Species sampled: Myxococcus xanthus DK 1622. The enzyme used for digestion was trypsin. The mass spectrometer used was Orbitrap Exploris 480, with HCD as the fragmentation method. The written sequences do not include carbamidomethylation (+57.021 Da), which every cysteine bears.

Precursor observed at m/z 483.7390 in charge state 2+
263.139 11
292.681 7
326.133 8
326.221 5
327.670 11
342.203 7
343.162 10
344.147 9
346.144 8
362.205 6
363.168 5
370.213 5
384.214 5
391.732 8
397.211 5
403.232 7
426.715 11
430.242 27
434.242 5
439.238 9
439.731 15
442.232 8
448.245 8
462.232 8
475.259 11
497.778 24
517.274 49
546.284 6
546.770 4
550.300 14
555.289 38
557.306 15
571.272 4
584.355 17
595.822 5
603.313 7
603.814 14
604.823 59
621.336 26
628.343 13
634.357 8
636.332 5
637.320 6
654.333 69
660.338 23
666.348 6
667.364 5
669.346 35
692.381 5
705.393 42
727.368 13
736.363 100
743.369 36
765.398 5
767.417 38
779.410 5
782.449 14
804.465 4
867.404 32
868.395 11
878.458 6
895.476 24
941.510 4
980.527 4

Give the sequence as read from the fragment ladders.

For precursor m/z 483.7390 and charge 2+: neutral mass 965.463 Da.

y fragments, read from the C-terminus, starting with one water and one proton (19.018):
y? 403.232: +384.214 = a gap, not read here
y? 550.300: +147.068 = F
y? 621.336: +71.036 = A
y? 736.363: +115.027 = D
y? 867.404: +131.041 = M
MH+ minus the last y ion: 99.07 = V

Sequence with mass gaps: VMDAF{384.214}.

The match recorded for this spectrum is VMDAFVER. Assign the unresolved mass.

384.214: VER, 384.212 by calculation
Its calculated mass is 965.464 Da, and the precursor gives 965.463.

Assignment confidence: very strong
Fragment ions: 736.363 (y6); 867.404 (y7); 621.336 (y5); 550.300 (y4); 346.144 (b3); 403.232 (y3)
Likely also present: IEVDVQLHSPSAR (3+), giving 342.203 (b3); 430.242 (y4); 517.274 (y5); 654.333 (y6); 767.417 (y7); 895.476 (y8)